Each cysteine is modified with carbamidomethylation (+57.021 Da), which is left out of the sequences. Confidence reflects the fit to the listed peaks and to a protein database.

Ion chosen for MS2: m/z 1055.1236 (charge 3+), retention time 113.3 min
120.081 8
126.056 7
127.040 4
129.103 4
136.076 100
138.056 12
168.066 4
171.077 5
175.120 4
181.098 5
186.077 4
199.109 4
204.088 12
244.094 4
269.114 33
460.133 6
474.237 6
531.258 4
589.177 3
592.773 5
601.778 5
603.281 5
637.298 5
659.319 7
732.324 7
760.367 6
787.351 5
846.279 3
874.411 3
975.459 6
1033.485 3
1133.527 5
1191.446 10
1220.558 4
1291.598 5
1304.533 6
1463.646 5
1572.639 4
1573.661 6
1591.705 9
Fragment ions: 136.076 -> immonium Y | 269.114 -> y_2 | 1591.705 -> b_18 | 120.081 -> immonium F | 732.324 -> PTFQEE internal | 659.319 -> b_7 | 975.459 -> b_11 | 474.237 -> QPTF internal | 760.367 -> b_8 | 1133.527 -> b_13 | 603.281 -> PTFQE internal | 1291.598 -> b_15 | 1463.646 -> b_17 | 181.098 -> PT-H2O internal | 531.258 -> b_5 | 199.109 -> PT internal | 244.094 -> DQ internal | 1220.558 -> b_14 | 1572.639 -> y_14 | 874.411 -> b_10
Ranked matches:
1. FPTNAGATGGTGTSAGDQPTFQEEGGDDDLYS, 0.90
Chemical formula: C132H191N35O56 | Monoisotopic mass: 3162.3174 Da | Matched intensity: 67% | Cleavages seen: 11 of 31 | Protein match: vesicle-fusing ATPase (ter94, Q2V0H5) | Observed mass: 3162.349 Da | Residues whose order the peaks leave open: F1-A5, G6-A7, G12-T13, G16-D17, P19-L30, Y31-S32

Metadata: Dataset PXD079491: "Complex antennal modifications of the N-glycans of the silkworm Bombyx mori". This one is from Bombyx mori. Recorded for this sample: extract: HILIC glycopeptide enrichment, trypsin in-solution digest. Enzyme used for proteolysis: trypsin. Spectra were acquired by HCD fragmentation; the instrument was Q Exactive HF.